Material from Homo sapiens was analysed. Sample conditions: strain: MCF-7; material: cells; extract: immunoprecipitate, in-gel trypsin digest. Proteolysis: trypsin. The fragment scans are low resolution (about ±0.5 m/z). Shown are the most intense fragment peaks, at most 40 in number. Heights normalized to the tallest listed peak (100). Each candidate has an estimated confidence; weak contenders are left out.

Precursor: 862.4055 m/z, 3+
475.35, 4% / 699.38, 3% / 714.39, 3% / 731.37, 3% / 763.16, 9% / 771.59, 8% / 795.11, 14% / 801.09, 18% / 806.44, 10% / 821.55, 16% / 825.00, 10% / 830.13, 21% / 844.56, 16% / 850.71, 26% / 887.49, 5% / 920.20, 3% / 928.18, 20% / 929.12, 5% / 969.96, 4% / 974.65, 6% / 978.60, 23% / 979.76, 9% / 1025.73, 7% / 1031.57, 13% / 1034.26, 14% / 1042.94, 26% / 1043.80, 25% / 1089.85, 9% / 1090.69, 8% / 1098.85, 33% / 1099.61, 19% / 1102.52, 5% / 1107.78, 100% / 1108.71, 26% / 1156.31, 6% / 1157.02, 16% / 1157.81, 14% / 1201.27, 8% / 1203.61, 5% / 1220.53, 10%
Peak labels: 475.35 y(4), 699.38 y(6) +SH, 887.49 y(8) +TS, 1031.57 y(10) +GS, 1102.52 y(11) +A, 1203.61 y(12) +T, 763.16 y(15)++ +HLA, 928.18 y(18)++ +DQS, 1042.94 y(20)++ +ET, 1107.78 y(21)++ +E, 1157.02 y(22)++ +V, 801.09 y(23)+++ +S, 731.37 b(8), 1156.31 b(24)++, 1220.53 b(25)++ +Q, 806.44 y(16)++ or b(17)++, 978.60 y(19)++ or b(21)-H2O++
Peptide candidates:
- GGASVEETDQSHLATAGSTSSHSLQK	99%
Modified residues: none | Formula: C104H169N33O44 | Monoisotopic mass: 2584.2001 Da | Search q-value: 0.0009 | Observed mass: 2584.195 Da | Residues the ladder does not order: G1-A3, E7-T8, D9-S11, H12-A14, G17-S18, T19-S20, S21-H22, S23-L24